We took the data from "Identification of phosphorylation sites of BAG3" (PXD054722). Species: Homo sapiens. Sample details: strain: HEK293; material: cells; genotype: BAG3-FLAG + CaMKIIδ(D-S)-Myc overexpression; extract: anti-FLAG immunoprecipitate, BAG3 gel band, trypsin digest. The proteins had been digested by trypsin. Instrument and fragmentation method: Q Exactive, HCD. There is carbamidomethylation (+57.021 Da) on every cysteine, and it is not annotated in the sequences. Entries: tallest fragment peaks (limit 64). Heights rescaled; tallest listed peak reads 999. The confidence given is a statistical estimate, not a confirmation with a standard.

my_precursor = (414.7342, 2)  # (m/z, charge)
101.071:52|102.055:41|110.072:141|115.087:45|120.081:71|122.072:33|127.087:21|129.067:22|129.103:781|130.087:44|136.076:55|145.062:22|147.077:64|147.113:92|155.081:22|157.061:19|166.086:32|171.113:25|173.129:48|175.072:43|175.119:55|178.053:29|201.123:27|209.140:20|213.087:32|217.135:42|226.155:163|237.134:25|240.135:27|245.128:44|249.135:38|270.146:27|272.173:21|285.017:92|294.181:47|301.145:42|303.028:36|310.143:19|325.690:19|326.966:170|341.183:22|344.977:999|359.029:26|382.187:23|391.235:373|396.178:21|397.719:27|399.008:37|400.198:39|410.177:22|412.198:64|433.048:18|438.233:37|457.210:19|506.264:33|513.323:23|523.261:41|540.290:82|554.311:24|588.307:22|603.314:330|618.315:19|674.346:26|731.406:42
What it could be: {"PKPDPFK": "99%"}
Modified residues: none; Calculated mass: 827.4541 Da; Share of listed intensity explained: 41%; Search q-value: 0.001; Organism: Homo sapiens; Order taken from the database: none
Peak annotations:
129.103 → y1-H2O+
391.235 → y3+
603.314 → y5+
226.155 → b2+
147.113 → y1+
120.081 → imm. F
294.181 → y2+
130.087 → y1-NH3+
731.406 → y6+
438.233 → b4+
506.264 → y4+
341.183 → int. KPD
457.210 → int. PDPF